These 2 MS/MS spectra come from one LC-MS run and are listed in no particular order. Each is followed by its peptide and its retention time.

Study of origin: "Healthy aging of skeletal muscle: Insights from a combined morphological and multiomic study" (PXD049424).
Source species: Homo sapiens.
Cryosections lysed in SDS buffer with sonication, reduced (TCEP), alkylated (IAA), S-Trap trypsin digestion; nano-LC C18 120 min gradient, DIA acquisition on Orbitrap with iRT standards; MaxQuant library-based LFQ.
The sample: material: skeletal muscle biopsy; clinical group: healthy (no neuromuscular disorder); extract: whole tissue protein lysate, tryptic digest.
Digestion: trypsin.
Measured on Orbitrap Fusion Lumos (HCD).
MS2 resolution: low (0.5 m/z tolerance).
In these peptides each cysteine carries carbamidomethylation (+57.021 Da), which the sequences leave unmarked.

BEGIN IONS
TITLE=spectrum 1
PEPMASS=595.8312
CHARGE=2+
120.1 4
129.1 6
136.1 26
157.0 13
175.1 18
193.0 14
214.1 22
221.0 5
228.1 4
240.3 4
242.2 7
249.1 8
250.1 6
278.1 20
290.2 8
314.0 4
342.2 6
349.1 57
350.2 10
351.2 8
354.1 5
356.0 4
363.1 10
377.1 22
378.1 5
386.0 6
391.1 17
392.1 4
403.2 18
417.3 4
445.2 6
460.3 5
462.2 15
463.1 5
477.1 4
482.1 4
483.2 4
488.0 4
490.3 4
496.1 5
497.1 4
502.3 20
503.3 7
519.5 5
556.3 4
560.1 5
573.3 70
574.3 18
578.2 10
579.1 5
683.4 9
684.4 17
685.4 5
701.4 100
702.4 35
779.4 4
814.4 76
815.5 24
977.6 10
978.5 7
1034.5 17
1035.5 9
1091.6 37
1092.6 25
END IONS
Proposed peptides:
1. VGGYIQAVLDR [near certain, 99%]
Peak labels:
175.1	y1 +R
290.2	y2 +D
403.2	y3 +L
502.3	y4 +V
573.3	y5 +A
701.4	y6 +Q
814.4	y7 +I
977.6	y8 +Y
1034.5	y9 +G
1091.6	y10 +G
157.0	b2 +VG
214.1	b3 +G
377.1	b4 +Y
490.3	b5 +I
556.3	y5-NH3
278.1	y5-H2O++
683.4	y6-H2O
684.4	y6-NH3
129.1	a2
349.1	a4
462.2	a5
136.1	imm Y
378.1	b4 13C
503.3	y4 13C
574.3	y5 13C
685.4	y6-NH3 13C
702.4	y6 13C
815.5	y7 13C
978.5	y8 13C
1035.5	y9 13C
1092.6	y10 13C
Retention time: 94.7 min

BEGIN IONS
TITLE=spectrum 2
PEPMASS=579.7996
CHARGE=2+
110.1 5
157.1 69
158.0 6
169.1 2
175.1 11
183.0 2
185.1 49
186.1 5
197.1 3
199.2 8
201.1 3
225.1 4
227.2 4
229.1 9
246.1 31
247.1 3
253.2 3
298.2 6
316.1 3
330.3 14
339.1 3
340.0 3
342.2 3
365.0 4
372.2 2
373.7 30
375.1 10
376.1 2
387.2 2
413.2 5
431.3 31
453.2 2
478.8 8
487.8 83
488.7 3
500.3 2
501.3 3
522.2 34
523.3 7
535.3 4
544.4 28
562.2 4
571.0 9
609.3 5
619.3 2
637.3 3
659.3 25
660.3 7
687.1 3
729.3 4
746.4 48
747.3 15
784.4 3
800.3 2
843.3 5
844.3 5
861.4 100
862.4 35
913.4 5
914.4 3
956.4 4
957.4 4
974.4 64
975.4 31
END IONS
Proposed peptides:
1. ALIDSHFEAR [near certain, 99%]
Peak labels:
175.1	y1 +R
246.1	y2 +A
375.1	y3 +E
522.2	y4 +F
659.3	y5 +H
330.3	y5++
746.4	y6 +S
373.7	y6++
861.4	y7 +D
431.3	y7++
974.4	y8 +I
487.8	y8++
544.4	y9++ +L
185.1	b2 +AL
298.2	b3 +I
413.2	b4 +D
500.3	b5 +S
637.3	b6 +H
784.4	b7 +F
913.4	b8 +E
229.1	y2-NH3
729.3	y6-NH3
843.3	y7-H2O
957.4	y8-NH3
478.8	y8-H2O++
619.3	b6-H2O
157.1	a2
609.3	a6
571.0	prec-H2O++
110.1	imm H
376.1	y3 13C
523.3	y4 13C
660.3	y5 13C
747.3	y6 13C
862.4	y7 13C
914.4	b8 13C
975.4	y8 13C
Retention time: 89.3 min